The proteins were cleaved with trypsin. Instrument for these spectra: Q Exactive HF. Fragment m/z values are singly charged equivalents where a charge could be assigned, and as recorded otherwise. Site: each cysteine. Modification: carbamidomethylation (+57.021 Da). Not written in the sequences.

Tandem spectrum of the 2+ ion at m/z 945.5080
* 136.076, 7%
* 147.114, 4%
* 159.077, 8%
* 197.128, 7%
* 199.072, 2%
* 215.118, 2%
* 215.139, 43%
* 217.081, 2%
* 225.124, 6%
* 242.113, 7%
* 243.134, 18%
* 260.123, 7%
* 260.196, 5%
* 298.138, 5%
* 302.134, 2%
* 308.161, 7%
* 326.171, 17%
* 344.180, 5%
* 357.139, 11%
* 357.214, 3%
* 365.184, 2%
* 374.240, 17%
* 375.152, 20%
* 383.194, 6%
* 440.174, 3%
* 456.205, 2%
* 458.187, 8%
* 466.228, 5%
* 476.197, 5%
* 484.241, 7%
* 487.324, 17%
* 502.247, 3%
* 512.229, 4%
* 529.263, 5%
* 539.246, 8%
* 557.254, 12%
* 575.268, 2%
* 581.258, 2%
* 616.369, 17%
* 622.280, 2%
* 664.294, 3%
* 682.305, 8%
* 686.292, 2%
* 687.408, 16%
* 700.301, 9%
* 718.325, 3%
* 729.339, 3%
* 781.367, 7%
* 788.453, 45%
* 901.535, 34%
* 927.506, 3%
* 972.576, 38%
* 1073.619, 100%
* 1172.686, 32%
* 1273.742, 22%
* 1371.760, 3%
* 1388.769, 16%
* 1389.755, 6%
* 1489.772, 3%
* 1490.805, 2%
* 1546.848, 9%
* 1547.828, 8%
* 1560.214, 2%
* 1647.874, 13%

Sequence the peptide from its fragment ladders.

The precursor ion at m/z 945.5080 carries charge 2+, so its neutral mass is 1889.001 Da.

The y series is read from the C-terminus and starts from water plus a proton (19.018):
y1 147.114: +128.096 = K
y2 260.196: +113.082 = L/I
y3 374.240: +114.044 = N
y4 487.324: +113.084 = L/I
y5 616.369: +129.045 = E
y6 687.408: +71.039 = A
y7 788.453: +101.045 = T
y8 901.535: +113.082 = L/I
y9 972.576: +71.041 = A
y10 1073.619: +101.043 = T
y11 1172.686: +99.067 = V
y12 1273.742: +101.056 = T
y13 1388.769: +115.027 = D
y15 1546.848: +158.079 = a gap that could be A + S, or G + T
Last y ion to whole peptide (MH+): 343.16 = a stretch that the mass alone does not identify

The b series is read from the N-terminus and starts from a proton (1.007):
b2 243.134: +242.127 = a gap that could be E + L/I, or K + N
b3 344.180: +101.046 = T
b5 502.247: +158.067 = a gap that could be A + S, or G + T
b7 718.325: +216.078 = a gap that could be D + T, or E + S

Result: <242.127>T<158.067>DTVTALTAELNLK, incomplete where a mass is shown. Mass does not tell L from I, so L stands for either.

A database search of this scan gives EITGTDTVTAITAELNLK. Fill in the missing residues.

242.127: EI, 242.127 by calculation
158.067: GT, 158.069 by calculation
Its calculated mass is 1888.999 Da, and the precursor gives 1889.001.

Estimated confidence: secure
Annotation: 147.114 is y1 | 260.196 is y2 | 374.240 is y3 | 487.324 is y4 | 616.369 is y5 | 687.408 is y6 | 788.453 is y7 | 901.535 is y8 | 972.576 is y9 | 1073.619 is y10 | 1172.686 is y11 | 1273.742 is y12 | 1388.769 is y13 | 1546.848 is y15 | 1647.874 is y16 | 243.134 is b2 | 344.180 is b3 | 502.247 is b5 | 718.325 is b7 | 357.214 is y3-NH3 | 1371.760 is y13-NH3 | 225.124 is b2-H2O | 326.171 is b3-H2O | 383.194 is b4-H2O | 484.241 is b5-H2O | 700.301 is b7-H2O | 215.139 is a2 | 159.077 is int(TG) | 199.072 is int(TD-H2O) | 217.081 is int(TD) | 242.113 is int(TGT-H2O) | 260.123 is int(TGT) | 302.134 is int(TAE) | 375.152 is int(TGTD)